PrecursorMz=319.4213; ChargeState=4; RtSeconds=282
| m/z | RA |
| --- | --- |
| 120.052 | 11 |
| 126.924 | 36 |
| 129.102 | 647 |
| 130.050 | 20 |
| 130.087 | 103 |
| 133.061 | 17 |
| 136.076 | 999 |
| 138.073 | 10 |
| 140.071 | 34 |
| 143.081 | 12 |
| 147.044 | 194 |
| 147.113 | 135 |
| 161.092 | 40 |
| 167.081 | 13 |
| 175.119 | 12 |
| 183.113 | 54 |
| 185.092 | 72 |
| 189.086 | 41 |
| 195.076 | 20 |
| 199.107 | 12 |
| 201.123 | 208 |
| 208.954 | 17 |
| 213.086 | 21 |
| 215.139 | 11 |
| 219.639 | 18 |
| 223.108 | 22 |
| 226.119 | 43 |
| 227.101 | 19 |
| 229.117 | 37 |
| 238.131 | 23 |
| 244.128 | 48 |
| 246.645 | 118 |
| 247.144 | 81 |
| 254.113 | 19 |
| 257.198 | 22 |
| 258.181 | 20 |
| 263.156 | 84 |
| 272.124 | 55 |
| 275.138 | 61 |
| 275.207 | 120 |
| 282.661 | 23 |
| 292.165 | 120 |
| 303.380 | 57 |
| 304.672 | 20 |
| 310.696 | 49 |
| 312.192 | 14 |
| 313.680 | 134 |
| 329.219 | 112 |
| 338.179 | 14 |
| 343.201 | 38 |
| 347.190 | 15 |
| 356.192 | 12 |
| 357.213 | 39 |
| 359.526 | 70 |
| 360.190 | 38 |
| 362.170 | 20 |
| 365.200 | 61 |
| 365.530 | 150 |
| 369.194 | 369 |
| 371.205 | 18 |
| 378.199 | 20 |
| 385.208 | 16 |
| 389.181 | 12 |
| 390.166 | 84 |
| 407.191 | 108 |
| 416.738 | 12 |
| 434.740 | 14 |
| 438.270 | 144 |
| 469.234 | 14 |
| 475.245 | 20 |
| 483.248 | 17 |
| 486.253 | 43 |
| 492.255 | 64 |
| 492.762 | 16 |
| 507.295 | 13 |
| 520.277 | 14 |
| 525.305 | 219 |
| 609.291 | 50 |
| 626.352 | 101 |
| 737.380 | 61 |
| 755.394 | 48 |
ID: YKDLETSYKK
How sure: near certain
Molecular formula: C58H91N13O19 | Precursor mass error: +0.5 ppm | Explained intensity: 71% | Bonds covered: 9 of 9 | Measured neutral mass: 1273.656 Da
Labelled peaks: y1-18 129.102 | y1-17 130.087 | immonium Y 136.076 | b2-17^2 138.073 | y1 147.113 | TS-28 internal 161.092 | TS internal 189.086 | DL-28 internal 201.123 | y3^2 219.639 | DL internal 229.117 | KD internal 244.128 | y2-18 257.198 | y2-17 258.181 | y4^2 263.156 | b2-17 275.138 | y2 275.207 | b2 292.165 | y5-18^2 304.672 | y5^2 313.680 | KDL internal 357.213 | y6-18^2 369.194 | y9^3 371.205 | y6^2 378.199 | b3-18 389.181 | b3-17 390.166 | b3 407.191 | y7^2 434.740 | y3 438.270 | y8-18^2 483.248 | KDLE internal 486.253 | y8^2 492.255 | y4-18 507.295 | b4 520.277 | y4 525.305 | y5 626.352 | y6-18 737.380 | y6 755.394

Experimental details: The biological material was derived from Stylophora pistillata. Recorded for this sample: material: whole body tissue; treatment: seawater pCO2 ~940 ppm; time: 62 days; medium: seawater at 28 C; method: Q Exactive HF, label-free. Peptides were produced with trypsin as the protease. Fragmentation was done with HCD.